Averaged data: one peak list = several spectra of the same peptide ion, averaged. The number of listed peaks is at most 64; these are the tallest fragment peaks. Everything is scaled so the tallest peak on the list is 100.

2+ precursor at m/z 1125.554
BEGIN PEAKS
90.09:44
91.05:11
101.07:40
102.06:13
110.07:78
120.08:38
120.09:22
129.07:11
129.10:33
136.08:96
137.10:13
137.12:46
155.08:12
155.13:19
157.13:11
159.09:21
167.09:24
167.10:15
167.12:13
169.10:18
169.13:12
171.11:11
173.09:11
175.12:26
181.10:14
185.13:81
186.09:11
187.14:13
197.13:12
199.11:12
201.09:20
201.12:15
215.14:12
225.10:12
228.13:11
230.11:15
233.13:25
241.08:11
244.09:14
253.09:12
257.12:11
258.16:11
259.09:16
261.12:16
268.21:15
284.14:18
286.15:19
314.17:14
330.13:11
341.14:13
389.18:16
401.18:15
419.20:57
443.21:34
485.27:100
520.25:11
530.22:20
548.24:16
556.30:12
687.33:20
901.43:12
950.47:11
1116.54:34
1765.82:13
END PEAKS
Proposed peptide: R[+10.0083]HDEIFAAINAVSESDAQTR[+10.0083]
Estimated confidence: 0.90
Other contenders: none close
Explained intensity: 36%
Residues whose order the peaks leave open: R1-D3, I5-A8, I9-E14, S15-D16, A17-T19
Ions assigned:
BEGIN PEAKS
90.09:44 = ?
91.05:11 = ?
101.07:40 = Q immonium
102.06:13 = E immonium
110.07:78 = H immonium
120.08:38 = F immonium
120.09:22 = ?
129.07:11 = ?
129.10:33 = ?
136.08:96 = ?
137.10:13 = ?
137.12:46 = ?
155.08:12 = ?
155.13:19 = ?
157.13:11 = ?
159.09:21 = ?
167.09:24 = ?
167.10:15 = ?
167.12:13 = y1-H2O
169.10:18 = ?
169.13:12 = ?
171.11:11 = ?
173.09:11 = ?
175.12:26 = ?
181.10:14 = ?
185.13:81 = y1
186.09:11 = ?
187.14:13 = ?
197.13:12 = ?
199.11:12 = ?
201.09:20 = ?
201.12:15 = ?
215.14:12 = ?
225.10:12 = ?
228.13:11 = ?
230.11:15 = ?
233.13:25 = ?
241.08:11 = ?
244.09:14 = ?
253.09:12 = ?
257.12:11 = ?
258.16:11 = ?
259.09:16 = ?
261.12:16 = ?
268.21:15 = ?
284.14:18 = ?
286.15:19 = ?
314.17:14 = ?
330.13:11 = ?
341.14:13 = ?
389.18:16 = ?
401.18:15 = ?
419.20:57 = b3
443.21:34 = ?
485.27:100 = y4
520.25:11 = a4
530.22:20 = ?
548.24:16 = b4
556.30:12 = ?
687.33:20 = y6
901.43:12 = ?
950.47:11 = b8
1116.54:34 = p-H2O^2+
1765.82:13 = b16
END PEAKS

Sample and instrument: Organism(s): Escherichia coli. MS/MS fragmentation: HCD.